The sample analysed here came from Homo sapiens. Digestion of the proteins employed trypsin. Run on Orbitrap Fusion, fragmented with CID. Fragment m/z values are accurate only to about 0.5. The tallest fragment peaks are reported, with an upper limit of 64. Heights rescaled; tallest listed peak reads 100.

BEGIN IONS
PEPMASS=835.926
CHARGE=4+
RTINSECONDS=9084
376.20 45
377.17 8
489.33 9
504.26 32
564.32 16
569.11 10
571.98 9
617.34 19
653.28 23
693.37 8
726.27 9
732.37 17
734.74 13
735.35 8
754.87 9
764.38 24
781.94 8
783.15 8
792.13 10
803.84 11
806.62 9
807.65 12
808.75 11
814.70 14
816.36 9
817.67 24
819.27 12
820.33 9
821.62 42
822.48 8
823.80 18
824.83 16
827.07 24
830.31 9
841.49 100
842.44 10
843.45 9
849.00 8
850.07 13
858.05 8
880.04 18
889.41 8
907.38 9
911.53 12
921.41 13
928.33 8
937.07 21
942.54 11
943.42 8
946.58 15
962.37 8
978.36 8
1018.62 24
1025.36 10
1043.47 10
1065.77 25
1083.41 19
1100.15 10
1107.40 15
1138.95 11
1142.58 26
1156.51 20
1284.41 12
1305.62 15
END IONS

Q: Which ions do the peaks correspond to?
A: 376.20 -> y1 +K(tmt) | 504.26 -> y2 +Q | 617.34 -> y3 +L | 489.33 -> y6++ +C(cam)SL | 732.37 -> y11++ | 781.94 -> y12++ +V | 830.31 -> y13++ +P | 880.04 -> y14++ +V | 937.07 -> y15++ +N | 1018.62 -> y16++ +Y | 1100.15 -> y17++ +Y | 1142.58 -> b8 | 1305.62 -> b9 +Y | 841.49 -> b12++ +YNV | 821.62 -> y13-H2O++ | 377.17 -> y1 isotope

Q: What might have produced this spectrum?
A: (tmt)-LLNQEEGEYYNVPVADADNC(cam)SLLQK(tmt), probability 99%

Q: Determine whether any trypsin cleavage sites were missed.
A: None.

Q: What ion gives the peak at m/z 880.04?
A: m/z 880.04 is y14++: the last 14 residues (VPVADADNCSLLQK), charge 2+.